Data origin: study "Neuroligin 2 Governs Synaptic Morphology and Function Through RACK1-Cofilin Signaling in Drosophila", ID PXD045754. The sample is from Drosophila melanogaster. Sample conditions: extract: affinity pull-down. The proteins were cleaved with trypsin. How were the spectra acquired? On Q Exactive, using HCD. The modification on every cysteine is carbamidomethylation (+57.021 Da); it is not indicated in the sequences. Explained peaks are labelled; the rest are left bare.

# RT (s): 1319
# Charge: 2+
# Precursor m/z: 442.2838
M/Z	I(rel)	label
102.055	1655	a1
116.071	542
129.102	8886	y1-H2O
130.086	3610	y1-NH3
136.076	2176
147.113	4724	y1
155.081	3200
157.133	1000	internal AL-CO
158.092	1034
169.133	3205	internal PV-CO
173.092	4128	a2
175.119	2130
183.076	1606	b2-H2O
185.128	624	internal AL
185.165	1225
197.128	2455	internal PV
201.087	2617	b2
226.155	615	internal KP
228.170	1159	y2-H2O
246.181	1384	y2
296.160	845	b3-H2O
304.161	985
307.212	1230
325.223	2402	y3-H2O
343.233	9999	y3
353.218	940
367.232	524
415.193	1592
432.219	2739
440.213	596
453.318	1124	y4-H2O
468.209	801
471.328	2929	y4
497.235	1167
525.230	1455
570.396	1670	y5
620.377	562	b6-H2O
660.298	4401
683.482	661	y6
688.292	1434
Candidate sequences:
- EALVKPVK (confidence 99%)
PTMs: none
Molecular formula: C41H74N10O11
Intensity explained: 67%
Bond coverage: 6 of 7
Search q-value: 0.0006
Precursor neutral mass: 882.553 Da
Residues whose order the peaks leave open: E1-A2